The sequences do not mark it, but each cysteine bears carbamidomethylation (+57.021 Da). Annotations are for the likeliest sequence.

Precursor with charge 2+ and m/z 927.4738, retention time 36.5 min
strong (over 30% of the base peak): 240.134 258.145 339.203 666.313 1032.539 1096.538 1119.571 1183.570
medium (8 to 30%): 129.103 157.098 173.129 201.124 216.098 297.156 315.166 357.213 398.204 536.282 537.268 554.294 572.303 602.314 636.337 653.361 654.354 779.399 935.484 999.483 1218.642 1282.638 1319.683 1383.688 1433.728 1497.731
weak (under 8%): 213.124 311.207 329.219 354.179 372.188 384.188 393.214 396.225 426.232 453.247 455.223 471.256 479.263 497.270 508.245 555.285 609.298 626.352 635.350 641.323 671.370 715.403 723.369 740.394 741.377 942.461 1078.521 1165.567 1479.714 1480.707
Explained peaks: 129.103 a2+, 157.098 b2+, 173.129 internal VT-CO, 201.124 internal VT, 216.098 internal NT, 240.134 b3-H2O+, 258.145 b3+, 297.156 internal TVN-H2O, 315.166 internal TVN, 329.219 a4+, 339.203 b4-H2O+, 357.213 b4+, 393.214 y3+, 453.247 b5-H2O+, 471.256 b5+, 508.245 y4+, 554.294 b6-H2O+, 572.303 b6+, 602.314 y6-CH4SO+, 609.298 y5+, 653.361 b7-H2O+, 666.313 y6+, 671.370 b7+, 715.403 y7-CH4SO+, 740.394 b8-H2O+, 741.377 b8-NH3+, 779.399 y7+, 935.484 y9-CH4SO+, 942.461 y8+, 999.483 y9+, 1032.539 y10-CH4SO+, 1078.521 y10-H2O+, 1096.538 y10+, 1119.571 y11-CH4SO+, 1165.567 y11-H2O+, 1183.570 y11+, 1218.642 y12-CH4SO+, 1282.638 y12+, 1319.683 y13-CH4SO+, 1383.688 y13+, 1433.728 y14-CH4SO+, 1479.714 y14-H2O+, 1480.707 y14-NH3+, 1497.731 y14+
Match: GVTVNTVSPGYIGTDM[Oxidation]VK
Estimated probability: 99%
Lower-ranked matches: n/a
Modifications: oxidation on M16
Formula: C80H132N20O28S
Monoisotopic mass: 1852.9241 Da
Precursor error: +4.8 ppm
Explained intensity: 86%
Backbone bonds with an ion: 14 of 17
Neutral mass: 1852.933 Da
Order not shown by the fragments: G1-V2, M16-K18

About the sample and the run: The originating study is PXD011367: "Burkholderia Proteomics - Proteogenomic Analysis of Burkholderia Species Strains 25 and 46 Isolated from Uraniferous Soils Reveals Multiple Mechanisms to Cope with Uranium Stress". Taxonomy: Burkholderia sp. H5.7(2011). Experimental condition: strain: SRS-46; genome: SAMN08567954; material: cells; treatment: uranyl nitrate; dose: 1000 µM uranium; time: 1 day; medium: 4 M medium with 0.04% yeast extract. Protease used: trypsin. Spectrometer: Q Exactive.